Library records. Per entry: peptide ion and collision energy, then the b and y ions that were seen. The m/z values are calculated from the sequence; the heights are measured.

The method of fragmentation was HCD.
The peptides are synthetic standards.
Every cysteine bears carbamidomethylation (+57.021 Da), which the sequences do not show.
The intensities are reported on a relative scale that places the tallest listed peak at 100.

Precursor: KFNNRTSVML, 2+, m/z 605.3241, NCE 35
132.102	23	y1
263.142	44	y2
276.171	9	b2
381.206	3	b6^2+
410.721	11	y7^2+
424.722	31	b7^2+
474.257	41	b8^2+
539.777	16	b9^2+
660.358	8	b5
706.392	6	y6
761.405	3	b6
820.435	28	y7
848.437	23	b7
934.477	91	y8
947.506	47	b8
1078.546	9	b9
1081.546	100	y9

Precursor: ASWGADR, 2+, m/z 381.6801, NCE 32
159.076	10	b2
175.119	28	y1
290.146	4	y2
302.646	2	y5^2+
361.183	10	y3
402.177	2	b4
418.204	100	y4
473.214	3	b5
604.284	37	y5
691.316	8	y6

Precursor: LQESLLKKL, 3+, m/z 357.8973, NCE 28
132.102	27	y1
242.150	27	b2
251.192	5	y4^2+
260.197	85	y2
307.734	10	y5^2+
351.250	30	y6^2+
371.193	5	b3
388.292	73	y3
415.771	25	y7^2+
458.225	10	b4
470.795	100	b8^2+
479.800	35	y8^2+
501.376	55	y4
614.460	18	y5
701.492	35	y6
830.535	8	y7

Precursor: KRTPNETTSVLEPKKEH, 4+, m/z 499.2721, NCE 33
156.077	70	y1
285.119	7	y2
285.203	1	b2
299.177	3	b5^2+
319.685	100	y5^2+
363.698	11	b6^2+
384.206	3	y6^2+
386.251	1	b3
389.884	1	y10^3+
413.214	17	y3
414.222	19	b7^2+
440.748	11	y7^2+
464.746	6	b8^2+
483.304	13	b4
490.282	19	y8^2+
508.262	24	b9^2+
533.798	30	y9^2+
536.946	1	y14^3+
541.309	13	y4
557.796	33	b10^2+
584.322	36	y10^2+
597.347	6	b5
613.671	3	b16^3+
614.338	16	b11^2+
622.662	4	y16^3+
634.846	19	y11^2+
638.362	56	y5
678.859	7	b12^2+
699.367	6	y12^2+
726.389	6	b6
767.405	10	y6
827.437	1	b7
880.489	7	y7
1015.517	1	b9
1114.585	3	b10

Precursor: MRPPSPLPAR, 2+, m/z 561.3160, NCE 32
175.119	25	y1
277.176	1	y5^2+
288.149	54	b2
333.673	2	b6^2+
343.209	3	y3
369.219	3	y7^2+
390.215	1	b7^2+
417.745	38	y8^2+
438.742	2	b8^2+
553.346	4	y5
569.286	3	b5
640.378	3	y6
737.430	7	y7
779.423	15	b7
834.483	100	y8
947.513	10	b9

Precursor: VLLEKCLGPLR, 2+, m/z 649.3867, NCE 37
175.119	42	y1
213.160	86	b2
288.203	2	y2
326.244	13	b3
385.256	13	y3
422.247	23	y7^2+
442.277	53	y4
455.286	3	b4
486.768	9	y8^2+
543.310	14	y9^2+
555.361	44	y5
599.852	13	y10^2+
715.392	100	y6
743.412	3	b6
843.487	75	y7
913.518	1	b8
972.530	71	y8
1085.614	63	y9
1198.698	4	y10

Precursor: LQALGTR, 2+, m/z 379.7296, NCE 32
175.119	12	y1
223.640	2	y4^2+
242.150	21	b2
276.167	2	y2
313.187	6	b3
333.188	20	y3
446.272	21	y4
517.309	100	y5
645.368	20	y6

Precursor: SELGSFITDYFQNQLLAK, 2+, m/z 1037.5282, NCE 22
147.113	14	y1
217.082	12	b2
218.150	35	y2
330.166	10	b3
331.234	25	y3
387.187	8	b4
444.318	12	y4
474.219	14	b5
572.377	8	y5
621.288	29	b6
686.420	20	y6
727.388	4	y12^2+
734.372	33	b7
800.922	4	y13^2+
814.478	24	y7
835.420	14	b8
872.949	16	y15^2+
929.491	35	y16^2+
950.447	14	b9
961.547	37	y8
1113.510	8	b10
1124.610	29	y9
1239.637	43	y10
1340.684	100	y11
1388.637	4	b12
1453.769	45	y12
1600.837	20	y13
1630.738	4	b14
1687.869	6	y14
1743.822	6	b15
1744.891	12	y15
1856.906	4	b16

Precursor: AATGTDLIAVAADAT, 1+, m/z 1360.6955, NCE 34
143.081	7	b2
191.103	1	y2
244.129	15	b3
301.151	8	b4
306.130	1	y3
402.198	11	b5
448.204	3	y5
517.225	53	b6
547.272	1	y6
618.309	1	y7
630.309	100	b7
743.393	55	b8
814.430	41	b9
913.499	10	b10
984.536	4	b11